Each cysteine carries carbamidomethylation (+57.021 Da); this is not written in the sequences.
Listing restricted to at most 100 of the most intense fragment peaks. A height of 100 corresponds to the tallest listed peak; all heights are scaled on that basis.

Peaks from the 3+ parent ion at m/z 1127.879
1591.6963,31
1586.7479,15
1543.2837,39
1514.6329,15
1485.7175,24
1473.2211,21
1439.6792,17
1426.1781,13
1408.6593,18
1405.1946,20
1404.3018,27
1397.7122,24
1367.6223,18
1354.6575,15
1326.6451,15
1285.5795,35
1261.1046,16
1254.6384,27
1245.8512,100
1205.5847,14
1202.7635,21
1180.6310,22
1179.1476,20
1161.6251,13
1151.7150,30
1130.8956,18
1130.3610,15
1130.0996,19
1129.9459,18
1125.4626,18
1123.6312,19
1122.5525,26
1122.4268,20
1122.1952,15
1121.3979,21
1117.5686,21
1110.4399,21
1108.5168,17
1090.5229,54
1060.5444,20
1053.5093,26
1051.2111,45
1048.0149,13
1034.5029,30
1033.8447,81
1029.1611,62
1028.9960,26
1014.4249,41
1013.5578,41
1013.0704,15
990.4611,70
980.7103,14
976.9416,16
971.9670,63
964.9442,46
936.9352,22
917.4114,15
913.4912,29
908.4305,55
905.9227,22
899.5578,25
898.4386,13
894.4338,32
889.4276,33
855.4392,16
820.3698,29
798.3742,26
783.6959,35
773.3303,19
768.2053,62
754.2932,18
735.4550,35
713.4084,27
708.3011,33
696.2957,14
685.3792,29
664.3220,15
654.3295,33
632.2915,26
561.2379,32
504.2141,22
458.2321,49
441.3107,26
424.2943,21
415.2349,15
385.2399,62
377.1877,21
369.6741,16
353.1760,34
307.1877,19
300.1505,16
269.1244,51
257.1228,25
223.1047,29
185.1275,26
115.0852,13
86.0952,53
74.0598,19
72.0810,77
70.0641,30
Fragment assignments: no ion series assigned
Peptide: unidentified
Observed mass: 3380.615 Da

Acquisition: Proteins were digested with trypsin. The peptide ions were fragmented by CID.